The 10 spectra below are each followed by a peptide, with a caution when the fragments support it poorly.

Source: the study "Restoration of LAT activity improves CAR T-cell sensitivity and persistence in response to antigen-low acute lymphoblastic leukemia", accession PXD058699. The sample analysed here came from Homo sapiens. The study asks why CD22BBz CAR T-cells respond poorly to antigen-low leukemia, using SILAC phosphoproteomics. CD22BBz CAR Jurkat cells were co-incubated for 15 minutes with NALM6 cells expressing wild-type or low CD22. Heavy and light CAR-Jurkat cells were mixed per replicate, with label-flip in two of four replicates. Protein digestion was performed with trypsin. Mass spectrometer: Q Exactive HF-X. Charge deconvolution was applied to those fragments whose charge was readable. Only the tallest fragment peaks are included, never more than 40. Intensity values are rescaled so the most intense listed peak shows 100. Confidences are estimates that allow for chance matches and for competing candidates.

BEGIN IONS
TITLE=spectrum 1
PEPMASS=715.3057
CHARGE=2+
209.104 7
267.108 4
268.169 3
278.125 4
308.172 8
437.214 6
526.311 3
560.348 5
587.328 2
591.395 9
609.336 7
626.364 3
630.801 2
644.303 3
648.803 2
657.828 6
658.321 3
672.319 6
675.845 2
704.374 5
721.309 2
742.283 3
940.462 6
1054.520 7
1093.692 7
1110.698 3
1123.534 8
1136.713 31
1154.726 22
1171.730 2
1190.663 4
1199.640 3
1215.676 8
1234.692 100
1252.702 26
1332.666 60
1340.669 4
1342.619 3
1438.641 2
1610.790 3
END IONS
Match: AHS[Phospho]NPMADHTLR
ID confidence: 0.90
Monoisotopic mass: 1428.5969 Da
Neutral mass: 1428.597 Da
Order taken from the database: A1-H2, P5-D8, H9-R12
Ion assignments: y4 526.311, y8 940.462, y9 1054.520, b2 209.104, y10-H3PO4 1123.534, y11-H3PO4^2+ 630.801, b3-H3PO4 278.125

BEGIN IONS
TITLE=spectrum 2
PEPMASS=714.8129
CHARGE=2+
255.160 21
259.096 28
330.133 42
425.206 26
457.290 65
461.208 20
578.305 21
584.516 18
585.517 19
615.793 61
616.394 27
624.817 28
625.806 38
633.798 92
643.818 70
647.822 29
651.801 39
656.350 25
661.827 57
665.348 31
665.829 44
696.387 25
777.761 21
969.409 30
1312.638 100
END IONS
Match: EEALQM[Oxidation]SS[Phospho]PGRK
ID confidence: 0.70
Lower-ranked matches: EEALQM[Oxidation]S[Phospho]SPGRK [0.15]
Neutral mass: 1427.611 Da
Ion assignments for the leading candidate: y4 457.290, b2 259.096, b3 330.133, y8-NH3 969.409, b4-H2O 425.206, p-H3PO4^2+ 665.829

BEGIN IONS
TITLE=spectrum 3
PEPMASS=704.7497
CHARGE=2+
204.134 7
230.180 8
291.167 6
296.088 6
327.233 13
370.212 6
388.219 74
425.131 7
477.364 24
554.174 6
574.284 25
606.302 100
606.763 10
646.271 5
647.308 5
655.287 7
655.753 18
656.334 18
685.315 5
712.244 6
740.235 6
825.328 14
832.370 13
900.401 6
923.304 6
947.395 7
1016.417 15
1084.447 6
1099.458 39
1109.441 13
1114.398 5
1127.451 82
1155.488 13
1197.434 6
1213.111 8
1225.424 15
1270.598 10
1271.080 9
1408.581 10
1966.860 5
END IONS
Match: LT[Phospho]S[Phospho]DEEGEPSGK
ID confidence: 0.99
Monoisotopic mass: 1407.4844 Da
Neutral mass: 1407.485 Da
Order taken from the database: L1-T2, G7-E8, G11-K12
Ion assignments: y2 204.134, y3 291.167, y4 388.219, y6 574.284, y8 832.370, y9 947.395, y10 1114.398, y4-H2O 370.212, y7-H2O 685.315, y10-H3PO4 1016.417, y11-H3PO4 1197.434, b8-H3PO4 923.304

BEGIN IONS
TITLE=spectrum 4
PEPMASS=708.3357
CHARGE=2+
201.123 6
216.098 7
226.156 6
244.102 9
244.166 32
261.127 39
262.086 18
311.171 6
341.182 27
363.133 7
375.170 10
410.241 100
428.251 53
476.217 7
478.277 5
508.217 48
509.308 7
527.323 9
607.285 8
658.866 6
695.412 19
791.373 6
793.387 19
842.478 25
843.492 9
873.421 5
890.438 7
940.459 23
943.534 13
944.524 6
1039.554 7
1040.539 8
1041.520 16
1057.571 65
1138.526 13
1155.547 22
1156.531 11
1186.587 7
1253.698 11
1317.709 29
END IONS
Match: IM[Oxidation]NTFSVVPS[Phospho]PK
ID confidence: 0.90
Lower-ranked matches: IM[Oxidation]NTFS[Phospho]VVPSPK [0.10]
Monoisotopic mass: 1414.6568 Da
Neutral mass: 1414.657 Da
Order taken from the database: I1-M2, S6-V7, P9-S10, P11-K12
Ion assignments for the leading candidate: y2 244.166, y4 508.217, y5 607.285, y7 793.387, y8 940.459, y10 1155.547, b2 261.127, b3 375.170, b4 476.217, y2-H2O 226.156, y4-H3PO4 410.241, y5-H3PO4 509.308, y7-H3PO4 695.412, y8-H3PO4 842.478, y9-H3PO4 943.534, y10-H3PO4 1057.571, y10-NH3 1138.526, b3-CH4SO 311.171, b7-H2O 791.373, b8-H2O 890.438, NT internal 216.098, M[Oxidation]N internal 262.086, M[Oxidation]NT internal 363.133, y8-H3PO4 iso1 843.492, y9-H3PO4 iso1 944.524, y10 iso1 1156.531

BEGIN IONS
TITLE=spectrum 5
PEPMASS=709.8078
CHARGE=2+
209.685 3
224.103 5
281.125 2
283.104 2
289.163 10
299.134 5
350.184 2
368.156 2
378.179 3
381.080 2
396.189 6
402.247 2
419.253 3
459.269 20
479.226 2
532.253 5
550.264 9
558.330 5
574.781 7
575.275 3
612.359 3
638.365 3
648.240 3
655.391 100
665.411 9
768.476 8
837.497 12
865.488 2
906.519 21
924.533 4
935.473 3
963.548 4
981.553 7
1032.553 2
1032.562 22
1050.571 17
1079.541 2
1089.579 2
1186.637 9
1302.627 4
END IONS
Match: ATS[Phospho]GSS[Phospho]LPVGINR
ID confidence: 0.85
Lower-ranked matches: AT[Phospho]SGSS[Phospho]LPVGINR [0.15]
Monoisotopic mass: 1417.6004 Da
Neutral mass: 1417.601 Da
Order taken from the database: A1-S5, P8-V9, N12-R13
Ion assignments for the leading candidate: y2 289.163, y3 402.247, y4 459.269, y6 655.391, y7 768.476, y8 935.473, y6-NH3 638.365, y8-H3PO4 837.497, y8-H3PO4^2+ 419.253, y9-H3PO4 924.533, y10-H3PO4 981.553, y11-H3PO4^2+ 574.781, b4-H3PO4 299.134, y11-H3PO4^2+ iso1 575.275

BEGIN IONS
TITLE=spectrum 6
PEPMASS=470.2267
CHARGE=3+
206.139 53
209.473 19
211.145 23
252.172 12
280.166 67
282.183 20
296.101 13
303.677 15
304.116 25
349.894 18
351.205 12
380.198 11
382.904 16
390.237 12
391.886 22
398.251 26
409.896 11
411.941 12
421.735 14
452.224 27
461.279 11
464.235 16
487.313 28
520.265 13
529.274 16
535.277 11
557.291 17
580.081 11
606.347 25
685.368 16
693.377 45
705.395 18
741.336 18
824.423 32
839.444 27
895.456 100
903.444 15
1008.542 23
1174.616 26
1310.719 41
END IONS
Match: KS[Phospho]PLAM[Oxidation]SHASGVK
ID confidence: 0.90
Monoisotopic mass: 1407.6582 Da
Neutral mass: 1407.658 Da
Order taken from the database: K1-S2, P3-L4, A5-M6, S7-H8, S10-K13
Ion assignments: y4 390.237, y5 461.279, y7 685.368, y9 903.444, y9^2+ 452.224, y11^2+ 557.291, b2 296.101, y9-CH4SO 839.444, p-H2O^3+ 464.235

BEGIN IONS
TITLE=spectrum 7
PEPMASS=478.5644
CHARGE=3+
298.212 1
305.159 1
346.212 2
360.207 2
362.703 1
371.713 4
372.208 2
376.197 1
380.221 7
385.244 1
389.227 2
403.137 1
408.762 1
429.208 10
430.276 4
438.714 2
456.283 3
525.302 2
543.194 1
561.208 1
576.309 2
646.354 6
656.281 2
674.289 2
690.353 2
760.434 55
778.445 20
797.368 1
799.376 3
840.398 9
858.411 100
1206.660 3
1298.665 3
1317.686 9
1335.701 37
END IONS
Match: LQTHPSLAS[Phospho]QGSK
ID confidence: 0.20
Lower-ranked matches: LQT[Phospho]HPSLASQGSK [0.15]; LQTHPSLASQGS[Phospho]K [0.15]
Neutral mass: 1432.671 Da
Ion assignments for the leading candidate: y8^2+ 429.208, b7^2+ 389.227, b6-H2O 646.354, b7-H2O^2+ 380.221

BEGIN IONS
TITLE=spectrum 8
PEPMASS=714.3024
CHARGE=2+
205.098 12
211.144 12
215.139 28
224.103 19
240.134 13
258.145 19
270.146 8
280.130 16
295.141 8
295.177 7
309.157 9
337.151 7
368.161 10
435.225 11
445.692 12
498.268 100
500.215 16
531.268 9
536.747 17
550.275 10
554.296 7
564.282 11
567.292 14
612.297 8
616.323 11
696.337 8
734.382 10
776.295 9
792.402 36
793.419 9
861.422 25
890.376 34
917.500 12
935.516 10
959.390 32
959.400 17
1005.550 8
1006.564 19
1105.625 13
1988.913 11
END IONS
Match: GLSLS[Phospho]PQS[Phospho]PPER
ID confidence: 0.90
Monoisotopic mass: 1426.5895 Da
Neutral mass: 1426.590 Da
Order taken from the database: G1-S3, L4-S5, P6-S8, P9-R12
Ion assignments: y4 498.268, y7 890.376, y7^2+ 445.692, b3 258.145, y5-H3PO4 567.292, y6-NH3 776.295, y7-H3PO4 792.402, y8-H3PO4 959.400, y9-H3PO4^2+ 536.747, b3-H2O 240.134, y7-H3PO4 iso1 793.419

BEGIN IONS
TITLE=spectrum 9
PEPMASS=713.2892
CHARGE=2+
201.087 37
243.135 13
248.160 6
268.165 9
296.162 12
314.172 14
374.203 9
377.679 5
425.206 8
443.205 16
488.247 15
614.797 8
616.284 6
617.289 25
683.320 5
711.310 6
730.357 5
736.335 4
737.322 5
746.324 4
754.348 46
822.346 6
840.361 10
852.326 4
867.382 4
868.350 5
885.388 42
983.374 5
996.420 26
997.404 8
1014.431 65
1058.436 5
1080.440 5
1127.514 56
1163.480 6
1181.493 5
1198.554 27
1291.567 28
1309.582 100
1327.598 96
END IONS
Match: EAIEMHENGS[Phospho]TK
ID confidence: 0.90
Lower-ranked matches: EAIEMHENGST[Phospho]K [0.05]
Monoisotopic mass: 1424.5643 Da
Neutral mass: 1424.564 Da
Order taken from the database: E1-A2, N8-S10, T11-K12
Ion assignments for the leading candidate: y2 248.160, y7 852.326, y8 983.374, b2 201.087, b3 314.172, b4 443.205, b6 711.310, b7 840.361, y4-H3PO4 374.203, y5-H3PO4 488.247, y6-H3PO4 617.289, y7-H3PO4 754.348, y7-H3PO4^2+ 377.679, y8-H3PO4 885.388, y9-H3PO4 1014.431, y10-H3PO4 1127.514, y11-H3PO4 1198.554, b3-H2O 296.162, b4-H2O 425.206, b7-H2O 822.346, b10-H3PO4 1080.440, b11-H3PO4 1181.493, a6 683.320, IE internal 243.135

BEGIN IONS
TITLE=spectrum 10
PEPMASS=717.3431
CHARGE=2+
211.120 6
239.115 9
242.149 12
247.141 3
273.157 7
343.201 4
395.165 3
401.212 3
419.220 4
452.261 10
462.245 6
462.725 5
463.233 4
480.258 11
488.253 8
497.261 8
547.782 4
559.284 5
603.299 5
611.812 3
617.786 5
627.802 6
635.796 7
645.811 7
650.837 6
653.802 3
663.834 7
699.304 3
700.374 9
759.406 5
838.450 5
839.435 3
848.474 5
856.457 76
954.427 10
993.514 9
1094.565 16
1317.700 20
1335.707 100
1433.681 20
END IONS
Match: LQTHPSLASQGS[Phospho]K
ID confidence: 0.50
Lower-ranked matches: LQTHPSLAS[Phospho]QGSK [0.45]
Neutral mass: 1432.672 Da
Ion assignments for the leading candidate: y9 954.427, b2 242.149, b3 343.201, b4 480.258, b8 848.474, y3-H3PO4 273.157, y4-H3PO4 401.212, y5-H3PO4 488.253, y9-H3PO4 856.457, y10-H3PO4 993.514, y10-H3PO4^2+ 497.261, y11-H3PO4 1094.565, y11-H3PO4^2+ 547.782, y12-H3PO4^2+ 611.812, b4-H2O 462.245, b4-NH3 463.233, b5-H2O 559.284, b7-H2O 759.406, b12-NH3^2+ 635.796, a4 452.261, p 1433.681, TH-CO internal 211.120, TH internal 239.115